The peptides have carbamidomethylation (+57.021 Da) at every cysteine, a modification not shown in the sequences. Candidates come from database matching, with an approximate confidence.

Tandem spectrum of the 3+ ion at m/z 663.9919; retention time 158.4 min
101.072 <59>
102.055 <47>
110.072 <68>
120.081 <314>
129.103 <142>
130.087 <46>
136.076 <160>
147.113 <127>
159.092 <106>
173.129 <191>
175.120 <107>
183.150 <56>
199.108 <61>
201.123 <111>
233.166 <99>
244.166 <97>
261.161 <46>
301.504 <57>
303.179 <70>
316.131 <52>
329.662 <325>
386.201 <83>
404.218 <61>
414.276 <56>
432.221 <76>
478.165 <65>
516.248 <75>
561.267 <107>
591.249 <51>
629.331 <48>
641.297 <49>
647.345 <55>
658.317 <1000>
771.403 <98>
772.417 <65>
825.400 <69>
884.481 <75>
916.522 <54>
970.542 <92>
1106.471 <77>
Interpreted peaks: 175.120 -> y1+, 303.179 -> y2+, 432.221 -> y3+, 561.267 -> y4+, 658.317 -> y5+, 329.662 -> y5++, 771.403 -> y6+, 386.201 -> y6++, 884.481 -> y7+, 201.123 -> b2+, 516.248 -> b4+, 629.331 -> b5+, 1106.471 -> b9+, 641.297 -> y5-NH3+, 173.129 -> a2+, 316.131 -> WE internal, 478.165 -> M[Oxidation]QSD internal, 101.072 -> imm Q, 102.055 -> imm E, 159.092 -> imm W
Candidates, best first:
- SLWEIM[Oxidation]QSDLLPEEQR - 0.99
Modified residues: oxidation on M6
Molecular formula: C86H136N22O30S
Precursor error: +1.3 ppm
Explained intensity: 61%
Bonds covered: 10 of 15
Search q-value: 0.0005
Protein: Desmoplakin spectrin-like domain-containing protein (LOC107050955, A0A8V0Y0I0)
Protein positions: 1638-1653
Neutral mass: 1988.954 Da
Residues whose order the peaks leave open: S1-L2, W3-E4, M6-D9

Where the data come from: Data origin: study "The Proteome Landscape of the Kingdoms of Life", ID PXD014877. Sample details: organism: Gallus gallus; fraction: high-pH fraction 7. The enzyme used for digestion was trypsin. Spectra from Q Exactive, fragmentation method HCD.